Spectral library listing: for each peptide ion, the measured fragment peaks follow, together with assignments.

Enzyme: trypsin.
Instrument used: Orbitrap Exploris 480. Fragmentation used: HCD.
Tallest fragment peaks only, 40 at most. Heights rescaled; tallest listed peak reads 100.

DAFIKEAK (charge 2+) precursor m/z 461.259
* 120.081|100.0 <immonium F>
* 129.103|39.6 <y1-H2O>
* 130.087|12.4 <y1-NH3>
* 141.067|6.1
* 147.114|21.7 <y1>
* 159.077|77.4 <a2>
* 187.072|39.4 <b2>
* 191.119|7.9 <int(AF-CO)>
* 200.140|4.6 <y2-H2O>
* 218.151|40.0 <y2>
* 219.113|4.1 <int(AF)>
* 233.166|15.5 <int(FI-CO)>
* 240.136|4.7
* 242.188|5.5 <int(IK)>
* 261.161|5.4 <int(FI)>
* 289.119|8.9
* 329.184|20.0 <y3-H2O>
* 334.141|34.2 <b3>
* 347.194|18.0 <y3>
* 357.179|6.1
* 368.226|57.9 <y6++>
* 371.231|4.8 <int(IKE)>
* 403.745|25.0 <y7++>
* 442.266|5.3 <int(IKEA)>
* 447.224|5.0 <b4>
* 452.253|5.7 <precursor-H2O++>
* 452.747|6.6 <precursor-NH3++>
* 457.280|12.2 <y4-H2O>
* 458.269|4.0
* 475.290|63.8 <y4>
* 518.299|12.3 <int(FIKE)>
* 570.367|9.4 <y5-H2O>
* 588.375|72.2 <y5>
* 589.369|19.0
* 686.353|4.6 <b6-H2O>
* 704.367|16.8 <b6>
* 717.425|4.2
* 735.444|62.5 <y6>
* 775.404|5.0 <b7>
* 806.474|3.8
Conf.: 0.99